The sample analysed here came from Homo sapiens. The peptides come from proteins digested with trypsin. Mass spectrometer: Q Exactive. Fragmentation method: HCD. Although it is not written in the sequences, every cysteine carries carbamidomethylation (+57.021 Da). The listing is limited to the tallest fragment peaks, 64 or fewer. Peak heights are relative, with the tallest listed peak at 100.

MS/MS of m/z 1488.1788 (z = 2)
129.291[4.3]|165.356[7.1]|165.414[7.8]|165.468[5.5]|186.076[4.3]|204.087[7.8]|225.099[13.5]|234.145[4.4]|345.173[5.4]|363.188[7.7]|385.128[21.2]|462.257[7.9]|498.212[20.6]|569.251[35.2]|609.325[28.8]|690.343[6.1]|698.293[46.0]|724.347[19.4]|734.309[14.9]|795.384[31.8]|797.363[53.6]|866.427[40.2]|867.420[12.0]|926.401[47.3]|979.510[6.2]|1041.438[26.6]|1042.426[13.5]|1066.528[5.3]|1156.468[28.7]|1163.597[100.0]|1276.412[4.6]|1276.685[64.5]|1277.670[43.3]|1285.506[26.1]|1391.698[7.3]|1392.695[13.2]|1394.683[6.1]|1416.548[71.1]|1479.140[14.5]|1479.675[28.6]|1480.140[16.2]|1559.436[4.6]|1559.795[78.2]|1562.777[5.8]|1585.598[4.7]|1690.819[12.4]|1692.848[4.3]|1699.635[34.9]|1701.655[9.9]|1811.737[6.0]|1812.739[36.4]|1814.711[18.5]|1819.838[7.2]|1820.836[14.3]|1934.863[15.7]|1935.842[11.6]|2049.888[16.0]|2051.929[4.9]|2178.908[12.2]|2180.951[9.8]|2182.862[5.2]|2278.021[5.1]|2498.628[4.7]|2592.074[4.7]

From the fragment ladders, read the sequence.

The precursor m/z of 1488.1788 at charge 2+ translates to a neutral mass of 2974.343 Da.

y series | from C-terminus | start H2O + H+ (19.018):
y2 234.145: +215.127 = maybe K + S; order not shown
y3 363.188: +129.043 = E
y4 462.257: +99.069 = V
y5 609.325: +147.068 = F
y6 724.347: +115.022 = D
y7 795.384: +71.037 = A
y8 866.427: +71.043 = A
y9 979.510: +113.083 = L/I
y10 1066.528: +87.018 = S
y11 1163.597: +97.069 = P
y12 1276.685: +113.088 = L/I
y13 1391.698: +115.013 = D
y15 1559.795: +168.097 = maybe A + P; order not shown
y16 1690.819: +131.024 = M
y? 2278.021: +587.202 = a gap (residues unknown)
From the last y ion to the intact peptide (MH+): 697.33 = a gap (residues unknown)

b ladder (N-terminus first), start = proton (1.007):
b2 225.099: +224.092 = maybe H + S; order not shown
b3 385.128: +160.029 = C(+57.02)
b4 498.212: +113.084 = L/I
b5 569.251: +71.039 = A
b6 698.293: +129.042 = E
b7 797.363: +99.070 = V
b8 926.401: +129.038 = E
b9 1041.438: +115.037 = perhaps D
b10 1156.468: +115.030 = D
b11 1285.506: +129.038 = E
b12 1416.548: +131.042 = M
b? 1812.739: +396.191 = a gap (residues unknown)
b? 2180.951: +368.212 = a gap (residues unknown)

From these steps alone: (224.092 Da)CLAEVE(115.037 Da)DEM(168.097 Da)DLPSLAADFVE(215.127 Da). Any L could be I.

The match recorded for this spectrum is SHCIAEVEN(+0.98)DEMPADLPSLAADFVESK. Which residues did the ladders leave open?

Gap 224.092 -> SH (224.091)
Gap 115.037 -> N(+0.98) (115.027)
Gap 168.097 -> PA (168.090)
Gap 215.127 -> SK (215.127)
Peptide mass: 2974.321 Da (calculated).

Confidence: confident, 99%
Matched peaks:
  234.15 y2
  363.19 y3
  462.26 y4
  609.33 y5
  724.35 y6
  795.38 y7
  866.43 y8
  979.51 y9
  1066.53 y10
  1163.60 y11
  1276.69 y12
  1391.70 y13
  1559.80 y15
  1690.82 y16
  2278.02 y21
  225.10 b2
  385.13 b3
  498.21 b4
  569.25 b5
  698.29 b6
  797.36 b7
  926.40 b8
  1041.44 b9
  1156.47 b10
  1285.51 b11
  1416.55 b12
  1699.64 b15
  1812.74 b16
  2180.95 b20
  345.17 y3-H2O
  1479.14 precursor-H2O(2+)
  1479.68 precursor-NH3(2+)